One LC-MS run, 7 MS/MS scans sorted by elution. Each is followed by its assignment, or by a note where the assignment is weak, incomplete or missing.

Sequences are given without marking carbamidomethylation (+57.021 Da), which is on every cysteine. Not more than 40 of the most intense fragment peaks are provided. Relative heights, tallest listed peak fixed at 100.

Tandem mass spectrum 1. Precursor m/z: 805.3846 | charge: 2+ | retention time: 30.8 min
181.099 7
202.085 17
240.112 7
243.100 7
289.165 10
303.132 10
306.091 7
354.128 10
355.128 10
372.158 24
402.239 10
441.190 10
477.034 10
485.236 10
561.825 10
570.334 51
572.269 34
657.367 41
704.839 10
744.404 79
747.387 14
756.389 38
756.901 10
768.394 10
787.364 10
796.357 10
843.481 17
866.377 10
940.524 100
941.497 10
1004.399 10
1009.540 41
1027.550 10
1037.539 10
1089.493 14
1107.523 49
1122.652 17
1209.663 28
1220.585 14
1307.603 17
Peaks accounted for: {"289.165": "y2 +NR", "402.239": "y3 +L", "570.334": "y5 +PA", "657.367": "y6 +S", "744.404": "y7 +S", "843.481": "y8 +V", "940.524": "y9 +P", "1107.523": "y10 +S[Phospho]", "1220.585": "y11 +I", "704.839": "y13(2+) +TS", "202.085": "b2 +NS", "303.132": "b3 +T", "866.377": "b8", "1009.540": "y10-98", "1089.493": "y10-18", "561.825": "y11-98(2+)", "1209.663": "y12-98", "372.158": "b4-18", "485.236": "b5-18", "572.269": "b6-98", "768.394": "b8-98", "756.389": "prec-98(2+)"}
Hits:
1. NSTSIS[Phospho]PVSSPALNR	almost certain
Chemical formula: C63H109N20O27P | Backbone bonds with an ion: 11 of 14 | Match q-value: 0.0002

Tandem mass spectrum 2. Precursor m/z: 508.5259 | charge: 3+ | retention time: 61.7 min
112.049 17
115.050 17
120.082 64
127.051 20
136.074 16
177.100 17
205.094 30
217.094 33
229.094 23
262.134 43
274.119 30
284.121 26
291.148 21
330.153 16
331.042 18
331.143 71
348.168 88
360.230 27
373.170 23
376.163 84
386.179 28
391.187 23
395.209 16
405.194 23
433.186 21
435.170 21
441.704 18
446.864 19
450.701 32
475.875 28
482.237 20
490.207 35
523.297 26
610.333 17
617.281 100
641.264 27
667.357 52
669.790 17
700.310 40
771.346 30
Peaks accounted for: {"360.230": "y3 +GRK", "523.297": "y4 +Y", "610.333": "y5 +S", "667.357": "y6 +G", "641.264": "y12-98(2+)", "669.790": "y13-98(2+)", "127.051": "b2-18", "475.875": "prec-98(3+)", "136.074": "Y immonium"}
Hits:
1. SGS[Phospho]GDDEEGSYGRK	about even
2. S[Phospho]GSGDDEEGSYGRK	less likely

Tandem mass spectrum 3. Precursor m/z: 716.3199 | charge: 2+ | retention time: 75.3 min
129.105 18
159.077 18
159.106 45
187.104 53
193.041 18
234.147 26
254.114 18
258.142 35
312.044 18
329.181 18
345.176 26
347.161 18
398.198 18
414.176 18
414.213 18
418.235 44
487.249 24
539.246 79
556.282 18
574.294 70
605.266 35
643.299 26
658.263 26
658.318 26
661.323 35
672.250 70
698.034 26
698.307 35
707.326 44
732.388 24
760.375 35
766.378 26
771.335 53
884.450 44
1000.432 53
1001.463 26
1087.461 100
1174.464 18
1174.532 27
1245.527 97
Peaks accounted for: {"234.147": "y2 +SK", "418.235": "y4 +PS", "672.250": "y6 +SS[Phospho]", "771.335": "y7 +V", "1000.432": "y9 +TQ", "1087.461": "y10 +S", "1245.527": "y12 +AS", "258.142": "b3 +SVA", "345.176": "b4 +S", "661.323": "b7 +STQ", "760.375": "b8 +V", "487.249": "y5-98", "574.294": "y6-98", "643.299": "b7-18", "732.388": "a8", "707.326": "prec-18(2+)", "159.077": "AS internal", "329.181": "TQV internal"}
Hits:
1. SVASSTQVSS[Phospho]PSSK	highly likely
Chemical formula: C54H95N16O27P | Backbone bonds with an ion: 8 of 13

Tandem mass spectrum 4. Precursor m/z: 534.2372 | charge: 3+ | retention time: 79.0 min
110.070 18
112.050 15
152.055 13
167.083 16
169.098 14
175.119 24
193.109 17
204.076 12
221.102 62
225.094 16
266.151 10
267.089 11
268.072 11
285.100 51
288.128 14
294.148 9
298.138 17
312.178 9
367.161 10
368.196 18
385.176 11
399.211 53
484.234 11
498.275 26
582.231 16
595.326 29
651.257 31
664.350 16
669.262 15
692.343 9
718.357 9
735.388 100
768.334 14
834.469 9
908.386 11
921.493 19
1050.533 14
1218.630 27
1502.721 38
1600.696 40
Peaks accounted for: {"175.119": "y1 +R", "312.178": "y2 +H", "399.211": "y3 +S", "498.275": "y4 +V", "595.326": "y5 +P", "285.100": "b2 +M[Oxidation]H", "582.231": "b5 +PAE", "669.262": "b6 +S", "768.334": "b7 +V", "664.350": "y6-98", "735.388": "y7-98", "368.196": "y7-98(2+)", "834.469": "y8-98", "921.493": "y9-98", "1050.533": "y10-98", "1218.630": "y12-98", "221.102": "b2-64", "267.089": "b2-18", "651.257": "b6-18", "908.386": "b9-98", "169.098": "PA internal", "298.138": "PAE internal", "484.234": "PAESV internal", "110.070": "H immonium"}
Hits:
1. M[Oxidation]HPAESVAS[Phospho]PVSHR	almost certain
Chemical formula: C63H102N21O24PS | Backbone bonds with an ion: 9 of 13 | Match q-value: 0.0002

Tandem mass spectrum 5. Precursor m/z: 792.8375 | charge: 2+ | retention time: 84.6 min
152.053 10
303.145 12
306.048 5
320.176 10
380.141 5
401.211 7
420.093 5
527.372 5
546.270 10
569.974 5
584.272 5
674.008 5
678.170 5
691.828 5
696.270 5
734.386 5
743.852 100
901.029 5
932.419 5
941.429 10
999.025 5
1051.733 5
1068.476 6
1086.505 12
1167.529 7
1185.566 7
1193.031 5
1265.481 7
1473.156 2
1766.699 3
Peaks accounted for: {"401.211": "y3 +PER", "1265.481": "y11", "320.176": "b2 +YR", "546.270": "b4 +PE", "941.429": "y9-98", "1167.529": "y11-98", "584.272": "y11-98(2+)", "303.145": "b2-17", "1086.505": "b10-98", "743.852": "prec-98(2+)"}
Hits:
1. YRPEPSETGS[Phospho]PER	about even
2. YRPEPS[Phospho]ETGSPER	less likely
3. YRPEPSET[Phospho]GSPER	less likely

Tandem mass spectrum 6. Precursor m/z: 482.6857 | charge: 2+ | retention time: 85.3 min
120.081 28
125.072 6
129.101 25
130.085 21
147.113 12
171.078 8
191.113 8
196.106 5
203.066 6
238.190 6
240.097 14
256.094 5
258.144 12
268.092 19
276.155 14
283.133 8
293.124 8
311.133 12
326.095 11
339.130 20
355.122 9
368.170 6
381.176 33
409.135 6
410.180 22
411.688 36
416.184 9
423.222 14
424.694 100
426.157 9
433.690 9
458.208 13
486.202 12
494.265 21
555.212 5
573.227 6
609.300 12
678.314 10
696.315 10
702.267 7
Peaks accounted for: {"147.113": "y1 +K", "276.155": "y2 +E", "423.222": "y3 +F", "494.265": "y4 +A", "609.300": "y5 +D", "696.315": "y6 +S", "129.101": "y1-18", "130.085": "y1-17", "258.144": "y2-18", "678.314": "y6-18", "171.078": "b2-98", "433.690": "prec-98(2+)", "120.081": "F immonium"}
Hits:
1. S[Phospho]TSDAFEK	about even
2. ST[Phospho]SDAFEK	about even

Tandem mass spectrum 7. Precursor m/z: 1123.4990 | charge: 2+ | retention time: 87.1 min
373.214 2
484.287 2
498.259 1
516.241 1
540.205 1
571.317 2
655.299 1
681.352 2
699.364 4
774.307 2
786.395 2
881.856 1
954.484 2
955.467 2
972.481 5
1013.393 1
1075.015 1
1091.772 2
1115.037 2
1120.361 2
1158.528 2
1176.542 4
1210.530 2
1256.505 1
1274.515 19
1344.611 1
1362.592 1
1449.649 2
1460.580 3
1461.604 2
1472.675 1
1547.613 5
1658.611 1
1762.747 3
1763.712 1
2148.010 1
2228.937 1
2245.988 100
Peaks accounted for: {"373.214": "y3 +PEK", "540.205": "y4 +S[Phospho]", "774.307": "y6 +SF", "1274.515": "y10", "1460.580": "y11 +W", "1547.613": "y12 +S", "1762.747": "y14 +SQ", "881.856": "y14(2+)", "571.317": "b5", "699.364": "b6 +Q", "786.395": "b7 +S", "972.481": "b8 +W", "1344.611": "b11 +PM[Oxidation]Q", "1472.675": "b12 +Q", "1013.393": "y8-17", "1176.542": "y10-98", "1256.505": "y10-18", "1362.592": "y11-98", "1449.649": "y12-98", "681.352": "b6-18", "954.484": "b8-18", "955.467": "b8-17", "2245.988": "prec"}
Hits:
1. IELQSQSWPM[Oxidation]QQSFS[Phospho]PEK	highly likely
Chemical formula: C95H145N24O35PS | Backbone bonds with an ion: 9 of 17 | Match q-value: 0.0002

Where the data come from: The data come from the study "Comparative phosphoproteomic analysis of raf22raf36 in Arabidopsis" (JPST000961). The biological material was derived from Arabidopsis thaliana. Proteins were digested with trypsin. Data acquired on TripleTOF 5600.